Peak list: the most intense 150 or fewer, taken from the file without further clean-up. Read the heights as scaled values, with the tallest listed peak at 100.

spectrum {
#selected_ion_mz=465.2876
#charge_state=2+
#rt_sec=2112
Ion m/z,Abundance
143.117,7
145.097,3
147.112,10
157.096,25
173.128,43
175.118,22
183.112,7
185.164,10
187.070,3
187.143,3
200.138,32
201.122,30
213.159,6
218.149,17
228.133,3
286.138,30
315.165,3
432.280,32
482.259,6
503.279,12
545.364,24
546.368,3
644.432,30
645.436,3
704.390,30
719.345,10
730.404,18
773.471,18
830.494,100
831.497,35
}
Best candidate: VGEVITLAK (prob. 0.99)
PTMs: none
Monoisotopic mass: 928.5593 Da
Error: +1.4 ppm
Explained intensity: 71%
Cleavages seen: 7 of 8
Marked peaks:
- 147.112: y1
- 157.096: b2
- 185.164: internal-VI-CO
- 187.070: internal-GE
- 200.138: y2-H2O
- 201.122: y2-NH3
- 213.159: internal-VI
- 218.149: y2
- 286.138: b3
- 432.280: y4
- 545.364: y5
- 546.368: y5 13C
- 644.432: y6
- 645.436: y6 13C
- 773.471: y7
- 830.494: y8
- 831.497: y8 13C

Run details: Sample details: organism: Homo sapiens; material: dental calculus (archaeological); extract: SP3 protein extraction, trypsin digest. Peptides were generated by digestion with trypsin. Instrument = Q Exactive.